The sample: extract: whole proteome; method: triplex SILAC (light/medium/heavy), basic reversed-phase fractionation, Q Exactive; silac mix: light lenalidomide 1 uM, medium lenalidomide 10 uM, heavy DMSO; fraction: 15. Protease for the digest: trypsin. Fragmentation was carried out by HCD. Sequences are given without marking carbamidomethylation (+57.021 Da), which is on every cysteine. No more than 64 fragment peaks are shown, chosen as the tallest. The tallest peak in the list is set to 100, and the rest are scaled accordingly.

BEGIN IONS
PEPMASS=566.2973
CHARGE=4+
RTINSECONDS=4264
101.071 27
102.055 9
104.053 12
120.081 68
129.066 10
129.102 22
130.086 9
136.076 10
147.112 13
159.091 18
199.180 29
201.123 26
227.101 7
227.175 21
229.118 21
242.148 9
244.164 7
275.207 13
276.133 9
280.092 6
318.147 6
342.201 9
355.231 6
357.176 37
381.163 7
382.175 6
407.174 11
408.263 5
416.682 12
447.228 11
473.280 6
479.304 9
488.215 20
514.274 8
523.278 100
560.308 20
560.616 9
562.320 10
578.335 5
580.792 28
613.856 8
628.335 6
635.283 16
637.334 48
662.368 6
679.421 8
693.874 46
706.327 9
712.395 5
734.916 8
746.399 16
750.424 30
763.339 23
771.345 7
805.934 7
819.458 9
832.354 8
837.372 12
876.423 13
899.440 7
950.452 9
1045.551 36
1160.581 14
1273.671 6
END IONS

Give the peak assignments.
147.11 -> y1 +K; 275.21 -> y2 +K; 562.32 -> y5 +GTE; 819.46 -> y7 +EK; 1045.55 -> y9 +PE; 523.28 -> y9++; 1160.58 -> y10 +D; 580.79 -> y10++; 1273.67 -> y11 +L; 637.33 -> y11++; 693.87 -> y12++ +L; 750.42 -> y13++ +I; 229.12 -> b2 +VE; 357.18 -> b3 +Q; 488.22 -> b4 +M; 635.28 -> b5 +F; 763.34 -> b6 +Q; 876.42 -> b7 +I; 129.10 -> y1-H2O; 130.09 -> y1-NH3; 514.27 -> y9-H2O++; 628.34 -> y11-H2O++; 805.93 -> y14-NH3++; 201.12 -> a2; 199.18 -> int IL-CO; 227.10 -> int PE; 227.18 -> int IL; 242.15 -> int QI; 276.13 -> int FQ; 342.20 -> int LLD; 355.23 -> int QIL; 407.17 -> int QMF; 101.07 -> Imm-Q; 102.06 -> Imm-E; 104.05 -> Imm-M; 120.08 -> Imm-F

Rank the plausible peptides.
VEQMFQILLDPEEKGTEKK (99%)

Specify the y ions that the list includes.
y1, y2, y5, y7, y9, y10, y11, y12 and y13.